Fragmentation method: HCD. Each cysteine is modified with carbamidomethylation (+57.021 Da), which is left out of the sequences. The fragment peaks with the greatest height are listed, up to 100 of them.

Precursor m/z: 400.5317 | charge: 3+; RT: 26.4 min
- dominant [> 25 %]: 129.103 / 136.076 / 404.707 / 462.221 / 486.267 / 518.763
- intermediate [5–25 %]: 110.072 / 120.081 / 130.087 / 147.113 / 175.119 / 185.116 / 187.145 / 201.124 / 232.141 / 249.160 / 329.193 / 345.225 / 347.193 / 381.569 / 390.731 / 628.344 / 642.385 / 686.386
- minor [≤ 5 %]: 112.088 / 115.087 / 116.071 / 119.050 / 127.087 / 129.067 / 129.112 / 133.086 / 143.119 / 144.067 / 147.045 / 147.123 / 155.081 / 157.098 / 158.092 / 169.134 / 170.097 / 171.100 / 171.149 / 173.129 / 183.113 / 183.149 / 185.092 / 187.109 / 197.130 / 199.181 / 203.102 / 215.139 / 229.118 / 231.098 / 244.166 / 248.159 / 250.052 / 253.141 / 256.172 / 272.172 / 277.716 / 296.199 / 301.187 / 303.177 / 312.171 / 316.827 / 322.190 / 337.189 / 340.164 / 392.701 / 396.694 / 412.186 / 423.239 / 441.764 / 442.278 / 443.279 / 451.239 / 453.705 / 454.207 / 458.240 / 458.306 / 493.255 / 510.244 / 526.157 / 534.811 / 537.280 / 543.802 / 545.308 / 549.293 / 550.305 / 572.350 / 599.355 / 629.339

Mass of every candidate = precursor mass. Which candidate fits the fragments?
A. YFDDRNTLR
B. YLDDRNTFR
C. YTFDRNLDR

Final answer: B, YLDDRNTFR. b and y ions matched in the spectrum: 2 for A, 8 for B and 4 for C.

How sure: near certain
Peak assignments:
112.088: imm(R-NH3)
120.081: imm(F)
136.076: imm(Y)
158.092: y1-NH3
175.119: y1
201.124: LD-CO internal
229.118: LD internal
249.160: a2
322.190: y2
347.193: y5^2
404.707: y6^2
423.239: y3
453.705: y7-NH3^2
454.207: y7-NH3^2 M+1
462.221: y7^2
510.244: y8-NH3^2
518.763: y8^2
537.280: y4